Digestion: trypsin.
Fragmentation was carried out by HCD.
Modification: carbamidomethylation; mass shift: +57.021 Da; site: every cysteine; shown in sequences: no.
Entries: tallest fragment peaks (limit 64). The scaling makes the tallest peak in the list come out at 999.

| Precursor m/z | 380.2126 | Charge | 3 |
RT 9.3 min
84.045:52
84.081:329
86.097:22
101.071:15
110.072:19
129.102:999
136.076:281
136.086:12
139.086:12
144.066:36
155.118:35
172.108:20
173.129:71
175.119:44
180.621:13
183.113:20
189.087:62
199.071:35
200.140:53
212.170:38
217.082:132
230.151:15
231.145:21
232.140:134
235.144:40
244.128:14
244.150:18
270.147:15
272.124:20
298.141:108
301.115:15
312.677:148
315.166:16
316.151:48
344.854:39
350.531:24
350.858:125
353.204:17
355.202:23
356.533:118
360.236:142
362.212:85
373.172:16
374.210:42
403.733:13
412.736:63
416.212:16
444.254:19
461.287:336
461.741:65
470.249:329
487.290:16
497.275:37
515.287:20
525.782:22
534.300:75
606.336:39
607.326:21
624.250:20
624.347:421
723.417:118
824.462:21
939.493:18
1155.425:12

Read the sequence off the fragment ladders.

Precursor m/z = 380.2126, charge = 3+, neutral mass = 1137.616 Da.

y ladder (C-terminus first), start = water + proton (19.018):
y1 175.119: +156.101 = R
y2 232.140: +57.021 = G
y3 360.236: +128.096 = K
y4 461.287: +101.051 = T
y5 624.347: +163.060 = Y
y6 723.417: +99.070 = V
y7 824.462: +101.045 = T
y8 939.493: +115.031 = D
MH+ minus the last y ion: 199.13 = a gap that may be A + K (this step gives no order)

The b ladder begins at 1.007 (a proton) and is read from the N-terminus:
b2 200.140: +199.133 = a gap that may be A + K (this step gives no order)
b3 315.166: +115.026 = D
b4 416.212: +101.046 = T
b5 515.287: +99.075 = V

What the steps support is [199.133 Da]DTVYTKGR; they leave the rest open.

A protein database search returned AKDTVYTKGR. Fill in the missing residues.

199.133 Da is AK, whose residues add up to 199.132.
Peptide mass: 1137.614 Da (calculated).

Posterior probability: 0.99
Annotation: {"immonium K-17": 84.081, "immonium Y": 136.076, "y3-17^2+": 172.108, "y1": 175.119, "y3^2+": 180.621, "b2-17": 183.113, "internal-DT-28": 189.087, "internal-DT-18": 199.071, "b2": 200.140, "internal-DT": 217.082, "internal-TK": 230.151, "y4^2+": 231.145, "y2": 232.140, "internal-KD": 244.128, "b3-17": 298.141, "y5^2+": 312.677, "b3": 315.166, "internal-DTV": 316.151, "y6-18^2+": 353.204, "y9^3+": 356.533, "y3": 360.236, "y6^2+": 362.212, "precursor-18^3+": 374.210, "y7-18^2+": 403.733, "y7^2+": 412.736, "b4": 416.212, "y4-17": 444.254, "y4": 461.287, "y8-17^2+": 461.741, "y8^2+": 470.249, "a5": 487.290, "b5-18": 497.275, "b5": 515.287, "y9-17^2+": 525.782, "y9^2+": 534.300, "y5-18": 606.336, "y5-17": 607.326, "y5": 624.347, "y6": 723.417, "y7": 824.462, "y8": 939.493}